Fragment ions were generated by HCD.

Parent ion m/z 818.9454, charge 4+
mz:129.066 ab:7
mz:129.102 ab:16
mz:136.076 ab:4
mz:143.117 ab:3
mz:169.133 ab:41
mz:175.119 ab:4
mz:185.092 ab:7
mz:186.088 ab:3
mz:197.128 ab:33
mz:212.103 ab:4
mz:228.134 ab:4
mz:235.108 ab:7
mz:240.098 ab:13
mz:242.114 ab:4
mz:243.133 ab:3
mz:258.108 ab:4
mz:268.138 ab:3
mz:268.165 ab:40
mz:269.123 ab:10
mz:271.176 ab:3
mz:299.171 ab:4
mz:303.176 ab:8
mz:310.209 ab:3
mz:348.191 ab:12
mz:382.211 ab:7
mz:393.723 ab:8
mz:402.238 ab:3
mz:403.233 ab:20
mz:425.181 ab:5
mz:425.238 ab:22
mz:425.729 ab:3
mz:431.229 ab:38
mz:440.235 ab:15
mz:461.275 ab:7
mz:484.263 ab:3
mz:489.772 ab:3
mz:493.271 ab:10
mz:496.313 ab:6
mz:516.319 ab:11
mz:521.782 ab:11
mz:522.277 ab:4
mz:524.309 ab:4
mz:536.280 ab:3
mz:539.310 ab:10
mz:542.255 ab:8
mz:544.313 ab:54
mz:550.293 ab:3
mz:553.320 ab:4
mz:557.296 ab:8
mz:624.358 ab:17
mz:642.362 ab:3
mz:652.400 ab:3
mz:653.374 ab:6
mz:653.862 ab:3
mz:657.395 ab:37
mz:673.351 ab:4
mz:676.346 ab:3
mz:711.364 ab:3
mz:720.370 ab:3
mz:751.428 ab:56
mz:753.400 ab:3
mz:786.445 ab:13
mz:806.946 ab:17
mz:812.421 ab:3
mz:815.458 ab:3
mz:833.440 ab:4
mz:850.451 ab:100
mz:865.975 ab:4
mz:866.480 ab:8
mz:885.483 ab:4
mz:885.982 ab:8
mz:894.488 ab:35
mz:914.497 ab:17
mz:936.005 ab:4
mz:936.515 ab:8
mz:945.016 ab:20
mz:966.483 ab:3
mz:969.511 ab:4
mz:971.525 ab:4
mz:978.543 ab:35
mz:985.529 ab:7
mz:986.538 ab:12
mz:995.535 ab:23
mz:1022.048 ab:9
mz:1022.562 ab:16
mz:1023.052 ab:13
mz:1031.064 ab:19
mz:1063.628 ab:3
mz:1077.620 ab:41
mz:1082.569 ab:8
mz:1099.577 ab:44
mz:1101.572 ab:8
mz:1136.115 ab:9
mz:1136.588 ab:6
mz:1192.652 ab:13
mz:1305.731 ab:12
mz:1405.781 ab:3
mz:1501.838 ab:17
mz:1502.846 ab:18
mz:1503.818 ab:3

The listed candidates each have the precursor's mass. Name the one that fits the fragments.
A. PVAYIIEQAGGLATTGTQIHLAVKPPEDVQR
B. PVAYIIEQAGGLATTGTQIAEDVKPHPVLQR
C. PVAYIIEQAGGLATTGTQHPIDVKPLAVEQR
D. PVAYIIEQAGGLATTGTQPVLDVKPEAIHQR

D, i.e. PVAYIIEQAGGLATTGTQPVLDVKPEAIHQR.

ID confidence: 99%
Explained peaks: y1 at 175.119, y2 at 303.176, y3 at 440.235, y4 at 553.320, y5 at 624.358, y6 at 753.400, y7 at 850.451, y7^2 at 425.729, y8 at 978.543, y8^2 at 489.772, y9 at 1077.620, y9^2 at 539.310, y10 at 1192.652, y11 at 1305.731, y11^2 at 653.374, y13 at 1501.838, y13^2 at 751.428, y14^2 at 815.458, y15^2 at 865.975, y16^2 at 894.488, y17^2 at 945.016, y18^2 at 995.535, y19^2 at 1031.064, b2 at 197.128, b3 at 268.165, b4 at 431.229, b5 at 544.313, b6 at 657.395, b7 at 786.445, b8 at 914.497, b9 at 985.529, b11 at 1099.577, y14-NH3^2 at 806.946, y16-H2O^2 at 885.483, y16-NH3^2 at 885.982, y17-H2O^2 at 936.005, y17-NH3^2 at 936.515, y18-H2O^2 at 986.538, y19-H2O^2 at 1022.048, y22-NH3^2 at 1136.115, a2 at 169.133, a4 at 403.233, a5 at 516.319, int. AG at 129.066, int. AGG at 186.088, int. GGL at 228.134, int. AY at 235.108, int. EQ-H2O at 240.098, int. IE at 243.133, int. EQ at 258.108, int. AGGL at 299.171, int. PVL at 310.209, int. AYI at 348.191, int. PVLD at 425.238, int. AYII at 461.275, int. PVLDV at 524.309, int. PVLDVK at 652.400, Imm-Y at 136.076, y13+i at 1502.846